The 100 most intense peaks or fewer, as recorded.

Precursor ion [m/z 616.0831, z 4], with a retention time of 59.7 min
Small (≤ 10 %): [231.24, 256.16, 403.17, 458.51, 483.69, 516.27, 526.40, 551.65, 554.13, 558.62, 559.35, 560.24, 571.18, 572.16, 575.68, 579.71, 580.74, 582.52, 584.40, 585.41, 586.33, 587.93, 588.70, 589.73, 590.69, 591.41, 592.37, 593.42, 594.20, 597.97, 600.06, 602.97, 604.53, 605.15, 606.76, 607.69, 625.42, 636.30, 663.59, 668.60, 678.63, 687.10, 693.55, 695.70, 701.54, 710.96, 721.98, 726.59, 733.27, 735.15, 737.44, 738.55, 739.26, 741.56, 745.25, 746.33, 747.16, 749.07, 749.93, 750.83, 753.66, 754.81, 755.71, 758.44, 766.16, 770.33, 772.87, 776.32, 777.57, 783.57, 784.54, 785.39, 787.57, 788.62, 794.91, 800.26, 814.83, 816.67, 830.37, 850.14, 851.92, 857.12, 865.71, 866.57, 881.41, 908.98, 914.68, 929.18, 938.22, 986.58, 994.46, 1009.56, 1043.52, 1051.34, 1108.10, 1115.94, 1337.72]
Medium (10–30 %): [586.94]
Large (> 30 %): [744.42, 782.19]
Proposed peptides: {"GQKVGEFSGANKEKLEATINELV": 0.90}
Elemental formula: C107H177N29O37
Precursor mass error: +7.0 ppm
Cleavages seen: 4 of 22
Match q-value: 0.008
From protein: Thioredoxin (TXN, P10599)
Position in protein: 83-105
Protein's organism: Homo sapiens
Precursor neutral mass: 2460.303 Da
Ion assignments: 663.59 b19+++; 701.54 b20+++; 744.42 b21+++; 782.19 b22+++; 582.52 b6-NH3; 738.55 b21-H2O+++

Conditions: Material from Homo sapiens was analysed. Sample details: material: cultured cells; health: colorectal cancer; mixed cell lines: SW480 (non-metastatic) and SW620 (metastatic). The proteins underwent trypsin digestion. Acquisition instrument: LTQ Orbitrap Velos. Low-resolution MS/MS; allow 0.5 m/z on fragment masses.